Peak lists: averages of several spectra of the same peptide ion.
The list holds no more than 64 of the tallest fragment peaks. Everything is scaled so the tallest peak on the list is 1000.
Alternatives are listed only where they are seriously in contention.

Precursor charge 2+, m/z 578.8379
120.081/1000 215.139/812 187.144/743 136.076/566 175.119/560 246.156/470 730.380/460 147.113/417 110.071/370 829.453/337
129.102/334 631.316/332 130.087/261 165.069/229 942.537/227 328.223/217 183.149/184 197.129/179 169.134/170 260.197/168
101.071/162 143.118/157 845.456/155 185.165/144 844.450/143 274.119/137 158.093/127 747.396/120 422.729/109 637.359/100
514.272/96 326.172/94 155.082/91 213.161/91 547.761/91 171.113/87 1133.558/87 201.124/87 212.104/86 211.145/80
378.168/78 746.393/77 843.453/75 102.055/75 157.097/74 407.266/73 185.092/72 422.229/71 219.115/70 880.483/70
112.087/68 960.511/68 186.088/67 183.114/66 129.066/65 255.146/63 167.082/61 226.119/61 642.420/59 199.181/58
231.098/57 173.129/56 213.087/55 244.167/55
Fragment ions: y1 +R = 175.119, y2 +A = 246.156, y6 = 631.316, y7 +V = 730.380, y8 +V = 829.453, y9 +L = 942.537, b2 +TL = 215.139, b3 +L = 328.223, y1-NH3 = 158.093, b2-H2O = 197.129, a2 = 187.144, imm(R-NH3) = 112.087
Peptide: TLLVVGNVDAR
How sure: confident
Modifications: none; Chemical formula: C50H89N15O16; Theoretical neutral mass: 1155.6612 Da; Explained intensity: 38%; From protein: Protein YhjJ (yhjJ, P37648); Residues: 219-229; Taxon: Escherichia coli

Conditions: The biological source of the sample is Escherichia coli. Frag. method: HCD.